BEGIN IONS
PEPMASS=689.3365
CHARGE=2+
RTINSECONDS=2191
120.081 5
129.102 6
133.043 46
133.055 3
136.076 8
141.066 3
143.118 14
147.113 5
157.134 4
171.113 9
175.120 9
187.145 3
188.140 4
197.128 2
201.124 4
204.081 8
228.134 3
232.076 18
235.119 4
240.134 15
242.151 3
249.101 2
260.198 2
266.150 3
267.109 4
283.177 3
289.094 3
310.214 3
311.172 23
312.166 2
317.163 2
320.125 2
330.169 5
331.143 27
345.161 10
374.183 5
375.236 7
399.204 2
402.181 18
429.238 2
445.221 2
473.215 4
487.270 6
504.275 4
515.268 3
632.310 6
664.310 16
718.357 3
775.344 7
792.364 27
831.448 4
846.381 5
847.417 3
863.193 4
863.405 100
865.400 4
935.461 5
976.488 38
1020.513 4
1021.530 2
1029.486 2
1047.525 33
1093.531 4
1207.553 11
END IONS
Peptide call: GLC(+57.02)AIAQC(+57.02)ESLR
Estimated confidence: firm, 99%
Mods: carbamidomethylation on C3 and carbamidomethylation on C8; Bonds covered: 9 of 11; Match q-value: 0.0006
Peak labels: 133.043 imm(C(cam)), 143.118 a2+, 171.113 b2+, 175.120 y1+, 201.124 internal SL, 204.081 internal C(+57.02)A-CO, 232.076 internal C(+57.02)A, 289.094 internal QC(+57.02), 330.169 internal ESL, 331.143 b3+, 345.161 internal LC(+57.02)A, 374.183 a4+, 375.236 y3+, 402.181 b4+, 473.215 internal IAQC(+57.02), 487.270 a5+, 504.275 y4+, 515.268 b5+, 664.310 y5+, 775.344 y6-NH3+, 792.364 y6+, 846.381 y7-NH3+, 863.405 y7+, 976.488 y8+, 1047.525 y9+, 1207.553 y10+

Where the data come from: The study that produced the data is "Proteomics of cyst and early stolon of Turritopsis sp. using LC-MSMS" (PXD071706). Cleaved with trypsin. Instrument = LTQ Orbitrap; fragmentation = HCD.